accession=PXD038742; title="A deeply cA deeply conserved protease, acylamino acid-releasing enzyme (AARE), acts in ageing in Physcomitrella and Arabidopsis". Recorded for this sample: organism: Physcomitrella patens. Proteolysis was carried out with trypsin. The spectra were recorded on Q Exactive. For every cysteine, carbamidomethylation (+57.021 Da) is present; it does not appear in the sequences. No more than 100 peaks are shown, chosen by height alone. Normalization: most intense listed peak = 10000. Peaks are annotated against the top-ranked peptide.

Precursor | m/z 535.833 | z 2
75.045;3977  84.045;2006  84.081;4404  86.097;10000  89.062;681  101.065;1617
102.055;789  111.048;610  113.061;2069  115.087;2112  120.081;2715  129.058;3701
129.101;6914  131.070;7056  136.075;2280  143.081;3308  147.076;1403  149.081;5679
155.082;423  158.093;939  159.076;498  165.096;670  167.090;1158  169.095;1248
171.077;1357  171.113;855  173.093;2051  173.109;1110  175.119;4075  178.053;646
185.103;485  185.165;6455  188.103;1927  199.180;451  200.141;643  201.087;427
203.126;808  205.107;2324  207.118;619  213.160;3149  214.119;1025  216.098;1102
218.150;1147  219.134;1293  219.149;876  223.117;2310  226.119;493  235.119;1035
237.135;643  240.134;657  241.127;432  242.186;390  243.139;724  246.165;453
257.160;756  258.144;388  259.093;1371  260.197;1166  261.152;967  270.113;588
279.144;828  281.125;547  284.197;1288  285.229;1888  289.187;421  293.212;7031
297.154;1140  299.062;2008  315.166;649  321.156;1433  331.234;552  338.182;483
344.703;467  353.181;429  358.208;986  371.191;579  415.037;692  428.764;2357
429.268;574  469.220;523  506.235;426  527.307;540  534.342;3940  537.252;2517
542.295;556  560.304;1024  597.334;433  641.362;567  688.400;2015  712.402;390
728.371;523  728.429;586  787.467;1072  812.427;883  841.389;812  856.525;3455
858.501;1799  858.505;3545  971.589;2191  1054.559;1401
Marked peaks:
ion	m/z
imm(K-NH3)	84.081
imm(L/I)	86.097
y(1)-H2O	129.101
a(2)	185.165
y(2)-H2O	200.141
b(2)	213.160
y(2)	218.150
b(3)	284.197
y(3)	331.234
y(6)²⁺	344.703
y(5)-H2O	542.295
y(5)	560.304
y(6)	688.400
y(7)	787.467
y(8)	858.505
y(9)	971.589
Top candidate: VIAVKNDLAK (0.99)
Mods: none
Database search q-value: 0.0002
From protein: protein-synthesizing GTPase (LOC112284873, A9TD58)
Location: 409-418
Precursor neutral mass: 1069.651 Da